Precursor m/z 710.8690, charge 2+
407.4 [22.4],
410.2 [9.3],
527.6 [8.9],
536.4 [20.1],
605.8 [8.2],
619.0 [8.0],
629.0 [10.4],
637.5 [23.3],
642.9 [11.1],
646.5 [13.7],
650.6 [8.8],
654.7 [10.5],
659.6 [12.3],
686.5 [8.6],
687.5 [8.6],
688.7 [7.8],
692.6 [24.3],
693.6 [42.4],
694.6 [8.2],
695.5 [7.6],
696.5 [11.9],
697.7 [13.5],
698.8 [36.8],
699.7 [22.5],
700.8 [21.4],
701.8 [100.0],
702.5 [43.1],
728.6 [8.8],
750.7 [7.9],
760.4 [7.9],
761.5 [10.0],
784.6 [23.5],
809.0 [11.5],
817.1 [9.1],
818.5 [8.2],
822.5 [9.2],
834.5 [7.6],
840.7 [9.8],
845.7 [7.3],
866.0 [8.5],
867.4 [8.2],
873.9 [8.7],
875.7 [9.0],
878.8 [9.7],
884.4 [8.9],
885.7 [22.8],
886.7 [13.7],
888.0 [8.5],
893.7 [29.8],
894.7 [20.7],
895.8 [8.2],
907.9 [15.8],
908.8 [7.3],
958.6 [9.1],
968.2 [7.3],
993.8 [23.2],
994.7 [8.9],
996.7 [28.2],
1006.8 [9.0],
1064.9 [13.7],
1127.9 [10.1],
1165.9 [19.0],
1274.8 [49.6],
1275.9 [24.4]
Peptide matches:
#1 [Acetyl]-AAATADQLTELFK - 99%
Modifications: acetylation on the N-terminus
Elemental formula: C63H101N15O22
Calculated mass: 1419.7246 Da
Error: -0.8 ppm
Backbone bonds with an ion: 12 of 12
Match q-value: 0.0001
Source protein: Transcription elongation factor (SELMODRAFT_437865, D8QRJ9)
Location: 2-14
Order taken from the database: none
Annotated peaks:
p-H2O 2+	701.8
b12	1274.8
b10-H2O	996.7
b12 isotope	1275.9
b8	784.6
y5	637.5
y8	993.8
b9	885.7
y3	407.4
y4	536.4
y10	1165.9
y9	1064.9
b9 isotope	886.7
y12 2+	654.7
b11	1127.9
y7	878.8
b5-H2O	410.2
y8 isotope	994.7
y11 2+	619.0
y6	750.7

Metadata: The sample under study is from Selaginella moellendorffii. The sample: run type: fraction series; material: green tissue; extract: native protein extract, size exclusion chromatography; fraction: SEC fraction 20. The sample was digested using trypsin. The spectra were recorded on Orbitrap Fusion Lumos. MS2 resolution: low (0.5 m/z tolerance).